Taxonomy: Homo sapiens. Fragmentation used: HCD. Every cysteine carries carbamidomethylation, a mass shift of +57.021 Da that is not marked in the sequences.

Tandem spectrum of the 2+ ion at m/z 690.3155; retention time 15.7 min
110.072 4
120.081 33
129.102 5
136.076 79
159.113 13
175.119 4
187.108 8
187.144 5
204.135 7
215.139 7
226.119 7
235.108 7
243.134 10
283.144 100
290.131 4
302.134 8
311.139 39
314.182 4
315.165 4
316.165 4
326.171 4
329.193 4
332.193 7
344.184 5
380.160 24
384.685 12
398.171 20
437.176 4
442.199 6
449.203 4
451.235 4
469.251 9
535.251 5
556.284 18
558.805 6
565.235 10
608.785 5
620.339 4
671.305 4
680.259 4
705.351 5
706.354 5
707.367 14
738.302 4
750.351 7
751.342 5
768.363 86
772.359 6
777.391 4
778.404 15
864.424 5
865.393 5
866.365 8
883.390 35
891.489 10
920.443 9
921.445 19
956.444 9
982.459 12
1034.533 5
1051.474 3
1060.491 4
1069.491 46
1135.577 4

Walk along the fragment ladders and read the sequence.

Precursor at m/z 690.3155 and 2+, hence neutral mass 1378.616 Da.

y ladder, read from the C-terminal end, beginning with water plus a proton (19.018):
y2 204.135: +185.117 = a gap that may be G + K (this step gives no order)
y3 332.193: +128.058 = Q
y4 469.251: +137.058 = H
y5 556.284: +87.033 = S
y6 671.305: +115.021 = D
y7 768.363: +97.058 = P
y8 883.390: +115.027 = D
y9 982.459: +99.069 = V
y10 1069.491: +87.032 = S
From: last y ion; to: whole peptide (MH+); difference: 310.13 = a gap that may be F + Y (this step gives no order)

b fragments, read from the N-terminus, starting with one proton (1.007):
b2 311.139: +310.132 = a gap that may be F + Y (this step gives no order)
b3 398.171: +87.032 = S

The steps fix <310.132>SVDPDSHQ<185.117>, where a mass stands for residues that they leave open.

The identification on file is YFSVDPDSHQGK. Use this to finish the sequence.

310.132: YF, 310.132 by calculation
185.117: GK, 185.116 by calculation
Whole peptide: calculated 1378.615 Da, measured 1378.616.

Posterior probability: 0.99
Marked peaks: {"a_2": 283.144, "y_7": 768.363, "Y immonium": 136.076, "y_10": 1069.491, "b_2": 311.139, "y_8": 883.390, "F immonium": 120.081, "b_3-H2O": 380.160, "b_3": 398.171, "y_5": 556.284, "y_9": 982.459, "y_7^2": 384.685, "internal PDSHQ": 565.235, "y_4": 469.251, "internal SVD": 302.134, "y_8-NH3": 866.365, "y_2-NH3": 187.108, "internal FS": 235.108, "y_3": 332.193, "y_7-H2O": 750.351, "y_2": 204.135, "y_8^2": 442.199, "y_11^2": 608.785, "y_10^2": 535.251, "y_1-H2O": 129.102, "y_7-NH3": 751.342, "internal FSVD": 449.203, "H immonium": 110.072, "y_6": 671.305, "y_3-H2O": 314.182, "y_3-NH3": 315.165, "internal PDSH": 437.176, "y_10-H2O": 1051.474}